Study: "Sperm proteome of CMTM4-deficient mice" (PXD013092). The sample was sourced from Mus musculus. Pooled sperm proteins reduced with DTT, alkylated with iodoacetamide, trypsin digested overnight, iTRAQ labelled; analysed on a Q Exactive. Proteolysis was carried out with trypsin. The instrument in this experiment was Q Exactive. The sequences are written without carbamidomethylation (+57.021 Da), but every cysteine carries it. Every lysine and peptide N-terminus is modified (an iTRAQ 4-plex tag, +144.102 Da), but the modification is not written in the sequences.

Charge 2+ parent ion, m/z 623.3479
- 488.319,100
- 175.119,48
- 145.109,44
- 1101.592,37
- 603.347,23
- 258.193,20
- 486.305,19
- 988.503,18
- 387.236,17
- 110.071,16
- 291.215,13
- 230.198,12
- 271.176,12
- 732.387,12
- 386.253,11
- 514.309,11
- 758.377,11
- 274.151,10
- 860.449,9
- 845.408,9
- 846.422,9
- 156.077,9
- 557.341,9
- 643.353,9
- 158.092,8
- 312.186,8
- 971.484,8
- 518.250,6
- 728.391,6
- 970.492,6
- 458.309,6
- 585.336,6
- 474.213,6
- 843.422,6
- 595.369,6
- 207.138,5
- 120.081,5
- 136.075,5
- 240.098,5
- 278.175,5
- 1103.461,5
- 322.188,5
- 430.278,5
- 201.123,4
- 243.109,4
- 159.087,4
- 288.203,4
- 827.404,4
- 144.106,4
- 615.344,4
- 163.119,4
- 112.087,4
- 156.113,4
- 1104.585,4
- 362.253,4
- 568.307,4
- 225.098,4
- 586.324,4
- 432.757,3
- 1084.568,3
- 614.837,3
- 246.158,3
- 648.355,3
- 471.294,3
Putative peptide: LQEENSILR
Confidence: confident, 98%
Not ruled out: none
Modifications: only the fixed ones | Formula: C50[13C]3H92N15[15N]O18 | Monoisotopic mass: 1244.6847 Da | Share of listed intensity explained: 53% | Backbone bonds with an ion: 6 of 8 | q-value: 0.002 | Organism: Mus musculus | Observed mass: 1244.681 Da | Order not shown by the fragments: E3-N5
Annotation:
* 175.12 = y1
* 288.20 = y2
* 488.32 = y4
* 860.45 = y7
* 988.50 = y8
* 258.19 = b1
* 386.25 = b2
* 758.38 = b5
* 845.41 = b6
* 158.09 = y1-NH3
* 271.18 = y2-NH3
* 471.29 = y4-NH3
* 585.34 = y5-NH3
* 843.42 = y7-NH3
* 970.49 = y8-H2O
* 971.48 = y8-NH3
* 827.40 = b6-H2O
* 230.20 = a1
* 614.84 = precursor-NH3(2+)
* 201.12 = internal SI
* 112.09 = imm R-NH3
* 145.11 = whole tag
* 615.34 = precursor-NH3(2+) M+1